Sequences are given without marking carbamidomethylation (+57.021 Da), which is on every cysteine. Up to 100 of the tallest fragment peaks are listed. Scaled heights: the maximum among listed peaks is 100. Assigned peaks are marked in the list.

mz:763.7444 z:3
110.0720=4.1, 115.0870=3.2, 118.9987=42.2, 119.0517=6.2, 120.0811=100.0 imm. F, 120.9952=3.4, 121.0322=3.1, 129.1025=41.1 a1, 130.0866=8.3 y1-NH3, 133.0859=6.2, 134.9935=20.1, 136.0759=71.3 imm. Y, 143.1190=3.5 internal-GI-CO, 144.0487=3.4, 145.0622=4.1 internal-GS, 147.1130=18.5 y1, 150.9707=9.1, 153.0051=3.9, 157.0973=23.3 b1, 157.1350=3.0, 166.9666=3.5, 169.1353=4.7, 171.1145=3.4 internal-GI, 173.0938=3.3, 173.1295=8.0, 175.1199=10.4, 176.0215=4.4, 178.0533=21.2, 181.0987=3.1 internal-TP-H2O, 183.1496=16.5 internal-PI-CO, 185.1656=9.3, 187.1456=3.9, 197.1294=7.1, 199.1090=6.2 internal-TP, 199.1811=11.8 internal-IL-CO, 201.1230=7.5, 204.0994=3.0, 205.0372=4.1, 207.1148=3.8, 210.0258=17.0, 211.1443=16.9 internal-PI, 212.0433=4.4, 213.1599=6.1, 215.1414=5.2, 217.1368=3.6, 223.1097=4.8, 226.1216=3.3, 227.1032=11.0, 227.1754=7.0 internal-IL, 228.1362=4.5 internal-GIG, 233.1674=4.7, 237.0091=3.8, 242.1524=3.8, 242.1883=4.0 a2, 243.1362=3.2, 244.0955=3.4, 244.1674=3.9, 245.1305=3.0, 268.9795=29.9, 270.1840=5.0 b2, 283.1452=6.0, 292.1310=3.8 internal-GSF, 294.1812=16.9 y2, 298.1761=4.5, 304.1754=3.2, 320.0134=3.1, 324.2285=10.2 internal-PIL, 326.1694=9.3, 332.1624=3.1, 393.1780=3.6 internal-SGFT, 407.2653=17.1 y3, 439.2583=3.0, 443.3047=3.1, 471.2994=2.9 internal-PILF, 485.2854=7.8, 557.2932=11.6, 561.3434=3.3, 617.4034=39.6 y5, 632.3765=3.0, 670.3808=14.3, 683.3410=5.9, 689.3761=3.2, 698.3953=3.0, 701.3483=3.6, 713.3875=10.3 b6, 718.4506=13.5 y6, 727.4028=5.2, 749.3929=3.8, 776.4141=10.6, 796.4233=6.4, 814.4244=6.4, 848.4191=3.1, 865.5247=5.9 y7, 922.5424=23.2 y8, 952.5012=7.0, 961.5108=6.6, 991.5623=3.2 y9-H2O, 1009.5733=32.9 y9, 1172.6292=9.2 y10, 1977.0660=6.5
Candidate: (+43.01)-ILKEEGIGSFYSGFTPILFK
Confidence in the match: favoured
Neutral mass: 2288.211 Da

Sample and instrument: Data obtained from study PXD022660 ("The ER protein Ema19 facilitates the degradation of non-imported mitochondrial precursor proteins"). The study's record names Chlamydomonas reinhardtii and Saccharomyces cerevisiae. Sample conditions: material: cell lysate; medium: full medium with 2% glucose; extract: GFP-Trap co-immunoprecipitation, on-bead tryptic digest. Protein cleavage by trypsin. Tandem mass spectra were obtained on Q Exactive HF. Peaks come from MaxQuant's processed lists, in which most multiply charged fragments are given as 1+.